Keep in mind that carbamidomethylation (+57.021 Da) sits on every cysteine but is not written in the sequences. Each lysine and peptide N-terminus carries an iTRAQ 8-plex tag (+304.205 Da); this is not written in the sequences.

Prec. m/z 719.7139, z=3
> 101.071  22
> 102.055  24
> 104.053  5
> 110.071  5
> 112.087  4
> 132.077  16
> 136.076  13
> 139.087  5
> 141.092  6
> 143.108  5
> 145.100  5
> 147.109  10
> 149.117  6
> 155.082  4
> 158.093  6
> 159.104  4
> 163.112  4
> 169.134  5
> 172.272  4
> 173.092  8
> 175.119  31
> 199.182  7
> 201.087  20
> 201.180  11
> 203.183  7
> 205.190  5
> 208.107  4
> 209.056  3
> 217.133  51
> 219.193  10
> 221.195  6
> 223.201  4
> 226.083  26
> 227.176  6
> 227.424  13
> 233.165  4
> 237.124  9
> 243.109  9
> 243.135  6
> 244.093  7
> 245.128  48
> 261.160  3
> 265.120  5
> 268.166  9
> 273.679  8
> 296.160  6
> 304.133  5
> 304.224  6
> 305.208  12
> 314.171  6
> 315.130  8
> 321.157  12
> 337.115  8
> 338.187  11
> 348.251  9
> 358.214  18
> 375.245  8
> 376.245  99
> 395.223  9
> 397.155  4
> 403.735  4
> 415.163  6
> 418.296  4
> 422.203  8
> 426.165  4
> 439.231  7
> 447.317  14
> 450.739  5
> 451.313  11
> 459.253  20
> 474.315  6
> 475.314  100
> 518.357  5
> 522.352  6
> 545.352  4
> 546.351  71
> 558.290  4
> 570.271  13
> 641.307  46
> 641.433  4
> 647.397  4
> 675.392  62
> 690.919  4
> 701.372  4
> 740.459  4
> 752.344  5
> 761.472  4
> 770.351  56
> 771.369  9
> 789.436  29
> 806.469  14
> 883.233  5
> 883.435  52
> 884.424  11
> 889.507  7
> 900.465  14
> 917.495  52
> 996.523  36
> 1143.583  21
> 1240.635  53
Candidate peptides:
1. AVAENQPFLIEAMTYR [0.99]
Formula: C90[13C]7H153N24[15N]O28S | Share of listed intensity explained: 77% | Bonds covered: 15 of 15 | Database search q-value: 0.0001 | Observed mass: 2156.120 Da | Order not shown by the fragments: none
Peak labels:
475.314 b_2+
376.245 b_1+
546.351 b_3+
675.392 b_4+
770.351 y_6+
1240.635 y_10+
883.435 y_7+
917.495 b_6+
217.133 int. PF-CO
245.128 int. PF
641.307 y_5+
996.523 y_8+
175.119 y_1+
789.436 b_5+
226.083 int. EN-H2O
102.055 imm E
101.071 imm Q
1143.583 y_9+
201.087 int. AE
358.214 int. PFL
447.317 a_2+
900.465 b_6-NH3+
136.076 imm Y
570.271 y_4+
321.157 y_5++
338.187 y_2+
243.109 int. NQ
348.251 a_1+
237.124 int. TY-CO
422.203 y_3-NH3+
315.130 int. AEN
173.092 int. AE-CO
889.507 a_6+
199.182 int. LI-CO
439.231 y_3+
244.093 int. EN
227.176 int. LI
314.171 int. IEA
296.160 int. IEA-H2O
158.093 y_1-NH3+
243.135 int. IE
752.344 y_6-H2O+
104.053 imm M
518.357 a_3+
304.133 int. AMT
265.120 int. TY
112.087 imm R-NH3
233.165 int. FL-CO
261.160 int. FL

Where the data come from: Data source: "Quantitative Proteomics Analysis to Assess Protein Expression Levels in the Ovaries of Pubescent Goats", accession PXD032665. The sample analysed here came from Capra hircus. The sample: strain: Anhui white goat; material: ovary; itraq mix: prepubertal and pubertal ovaries. Proteins were digested with trypsin. Tandem mass spectra were obtained on Q Exactive HF.